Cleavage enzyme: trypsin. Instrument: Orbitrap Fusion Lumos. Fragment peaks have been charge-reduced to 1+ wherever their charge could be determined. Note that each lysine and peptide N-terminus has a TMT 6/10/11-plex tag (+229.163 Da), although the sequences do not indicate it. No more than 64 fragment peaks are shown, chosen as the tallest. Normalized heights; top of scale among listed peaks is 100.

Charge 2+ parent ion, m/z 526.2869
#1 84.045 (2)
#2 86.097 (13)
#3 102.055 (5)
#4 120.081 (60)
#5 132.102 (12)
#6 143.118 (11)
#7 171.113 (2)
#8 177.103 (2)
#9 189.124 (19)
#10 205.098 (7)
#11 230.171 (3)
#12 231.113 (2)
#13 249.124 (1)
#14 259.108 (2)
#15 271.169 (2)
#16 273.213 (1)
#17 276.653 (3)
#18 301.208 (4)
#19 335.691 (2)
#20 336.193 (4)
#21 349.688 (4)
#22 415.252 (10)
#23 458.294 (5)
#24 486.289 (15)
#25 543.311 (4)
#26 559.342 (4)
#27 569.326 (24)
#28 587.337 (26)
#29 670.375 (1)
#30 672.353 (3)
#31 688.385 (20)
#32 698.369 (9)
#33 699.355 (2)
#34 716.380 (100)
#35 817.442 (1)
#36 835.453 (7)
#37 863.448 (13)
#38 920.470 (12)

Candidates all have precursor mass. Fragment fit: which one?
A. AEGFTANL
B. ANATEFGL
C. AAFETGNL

The answer is B, ANATEFGL. Matching the b and y ions to the spectrum gives 3 for A, 10 for B and 3 for C.

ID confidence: firm
Interpreted peaks: {"84.045": "imm(E-H2O)", "86.097": "imm(L/I)", "102.055": "imm(E)", "120.081": "imm(F)", "132.102": "y1", "171.113": "y2-H2O", "177.103": "int FG-CO", "189.124": "y2", "205.098": "int FG", "230.171": "cleaved tag", "273.213": "a1", "301.208": "b1", "336.193": "y3", "415.252": "b2", "458.294": "a3", "486.289": "b3", "559.342": "a4", "569.326": "b4-H2O", "587.337": "b4", "688.385": "a5", "698.369": "b5-H2O", "699.355": "b5-NH3", "716.380": "b5", "835.453": "a6", "863.448": "b6", "920.470": "b7"}